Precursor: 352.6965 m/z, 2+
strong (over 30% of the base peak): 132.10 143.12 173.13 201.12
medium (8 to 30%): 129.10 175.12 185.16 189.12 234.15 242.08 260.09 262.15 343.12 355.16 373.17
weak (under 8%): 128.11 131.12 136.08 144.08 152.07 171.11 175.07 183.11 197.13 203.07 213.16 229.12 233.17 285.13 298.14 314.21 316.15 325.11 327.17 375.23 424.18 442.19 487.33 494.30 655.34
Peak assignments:
132.10	y1 +I
189.12	y2 +G
201.12	b2 +TV
314.21	b3 +L
171.11	y2-18
373.17	y4-18
183.11	b2-18
173.13	a2
175.07	internal DS-28
185.16	internal VL-28
203.07	internal DS
213.16	internal VL
229.12	internal LD
242.08	internal DSG-18
260.09	internal DSG
298.14	internal LDS-18
316.15	internal LDS
Putative IDs:
- TVLDSGI | fairly confident
Modifications: none
Theoretical neutral mass: 703.3752 Da
Matched intensity: 60%
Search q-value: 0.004
Residues the ladder does not order: T1-V2, D4-S5

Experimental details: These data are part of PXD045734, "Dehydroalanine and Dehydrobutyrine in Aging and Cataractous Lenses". organism=Homo sapiens. Sample conditions: material: lens fiber cells; extract: urea-insoluble fraction; lens region: outer nucleus. The sample was digested using trypsin. Instrument: Q Exactive, HCD.